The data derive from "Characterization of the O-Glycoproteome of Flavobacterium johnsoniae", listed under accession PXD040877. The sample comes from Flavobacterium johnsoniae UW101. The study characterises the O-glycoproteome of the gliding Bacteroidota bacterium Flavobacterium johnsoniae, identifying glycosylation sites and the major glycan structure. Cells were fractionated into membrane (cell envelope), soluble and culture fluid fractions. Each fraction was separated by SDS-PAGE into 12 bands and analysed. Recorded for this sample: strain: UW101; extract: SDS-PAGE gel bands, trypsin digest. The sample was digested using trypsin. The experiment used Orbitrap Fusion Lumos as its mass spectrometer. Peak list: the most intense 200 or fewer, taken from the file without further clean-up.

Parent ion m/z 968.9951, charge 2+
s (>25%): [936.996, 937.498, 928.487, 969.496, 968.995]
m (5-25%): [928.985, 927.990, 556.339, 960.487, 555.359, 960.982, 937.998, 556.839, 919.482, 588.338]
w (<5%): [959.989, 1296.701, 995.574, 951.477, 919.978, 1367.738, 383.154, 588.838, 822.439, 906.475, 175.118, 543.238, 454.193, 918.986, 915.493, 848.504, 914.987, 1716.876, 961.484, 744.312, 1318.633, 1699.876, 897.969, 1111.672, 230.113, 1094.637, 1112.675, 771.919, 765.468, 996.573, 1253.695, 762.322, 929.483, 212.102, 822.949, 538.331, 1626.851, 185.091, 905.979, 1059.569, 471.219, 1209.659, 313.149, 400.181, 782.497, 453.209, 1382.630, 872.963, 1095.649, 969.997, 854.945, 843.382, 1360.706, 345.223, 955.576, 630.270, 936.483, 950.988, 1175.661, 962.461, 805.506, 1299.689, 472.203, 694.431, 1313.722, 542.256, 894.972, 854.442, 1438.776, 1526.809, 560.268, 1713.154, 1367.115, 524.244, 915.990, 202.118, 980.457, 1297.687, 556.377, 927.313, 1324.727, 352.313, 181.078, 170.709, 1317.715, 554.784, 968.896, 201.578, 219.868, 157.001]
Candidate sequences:
* QTTSAASDVFM[Oxidation]ARPILGR | 90%
PTMs: oxidation on M11
Calculated mass: 1935.9836 Da
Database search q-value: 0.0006
From protein: TonB-dependent receptor (Fjoh_1260, A5FKG9)
Measured neutral mass: 1935.976 Da
Fragment ions: 175.118 is y1 | 345.223 is y3 | 555.359 is y5 | 782.497 is y7 | 1175.661 is y10 | 588.338 is y10 2+ | 854.442 is y16 2+ | 230.113 is b2 | 560.268 is b6 | 762.322 is b8 | 1382.630 is b13 | 538.331 is y5-NH3 | 694.431 is y6-NH3 | 765.468 is y7-NH3 | 1059.569 is y9-NH3 | 1111.672 is y10-CH4SO | 556.339 is y10-CH4SO 2+ | 1313.722 is y12-CH4SO | 1360.706 is y12-NH3 | 822.439 is y16-CH4SO 2+ | 212.102 is b2-H2O | 313.149 is b3-H2O | 400.181 is b4-H2O | 471.219 is b5-H2O | 472.203 is b5-NH3 | 542.256 is b6-H2O | 543.238 is b6-NH3 | 630.270 is b7-NH3 | 744.312 is b8-H2O | 843.382 is b9-H2O | 1318.633 is b13-CH4SO | 202.118 is a2 | 936.996 is p-CH4SO 2+ | 959.989 is p-H2O 2+ | 960.487 is p-NH3 2+ | 968.995 is p 2+ | 556.839 is y10-CH4SO 2+ iso1 | 588.838 is y10 2+ iso1 | 854.945 is y16 2+ iso1 | 937.498 is p-CH4SO 2+ iso1 | 937.998 is p-CH4SO 2+ iso2 | 960.982 is p-NH3 2+ iso1 | 961.484 is p-NH3 2+ iso2 | 969.496 is p 2+ iso1 | 969.997 is p 2+ iso2 | 1112.675 is y10-CH4SO iso1